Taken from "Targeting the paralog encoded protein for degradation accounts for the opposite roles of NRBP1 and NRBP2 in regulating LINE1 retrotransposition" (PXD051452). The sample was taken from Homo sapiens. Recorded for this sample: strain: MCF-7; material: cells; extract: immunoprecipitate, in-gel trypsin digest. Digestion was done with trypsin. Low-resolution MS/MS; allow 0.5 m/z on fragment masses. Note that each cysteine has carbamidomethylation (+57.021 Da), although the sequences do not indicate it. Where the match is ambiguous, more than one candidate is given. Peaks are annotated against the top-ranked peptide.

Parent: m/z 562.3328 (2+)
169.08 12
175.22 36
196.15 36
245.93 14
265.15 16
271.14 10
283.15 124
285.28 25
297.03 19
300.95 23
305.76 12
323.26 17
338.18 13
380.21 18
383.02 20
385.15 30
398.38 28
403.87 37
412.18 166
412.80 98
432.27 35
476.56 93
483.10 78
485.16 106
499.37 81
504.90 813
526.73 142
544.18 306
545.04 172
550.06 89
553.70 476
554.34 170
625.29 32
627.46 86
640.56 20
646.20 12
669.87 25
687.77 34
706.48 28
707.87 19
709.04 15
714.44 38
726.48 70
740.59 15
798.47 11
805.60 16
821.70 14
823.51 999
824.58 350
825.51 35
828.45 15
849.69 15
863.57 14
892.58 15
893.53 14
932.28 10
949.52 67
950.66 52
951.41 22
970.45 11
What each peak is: 175.22 (y1 +R), 499.37 (y4 +PVK), 627.46 (y5 +Q), 726.48 (y6 +V), 823.51 (y7 +P), 412.18 (y7^2), 476.56 (y8^2 +K), 504.90 (y9^2 +G), 398.38 (b4), 625.29 (b6 +VQ), 949.52 (b9 +PVK), 285.28 (y2-18), 283.15 (b3-18), 553.70 (p-18^2), 824.58 (y7 13C), 950.66 (b9 13C)
Match: DGKPVQPVKR
Confidence: secure
Lower-ranked matches: none in contention
Elemental formula: C49H86N16O14 | Error: +0.1 ppm | Intensity explained: 65% | Bond coverage: 7 of 9 | Protein: Zinc finger matrin-type protein 2 (ZMAT2, Q96NC0) | Order taken from the database: P7-K9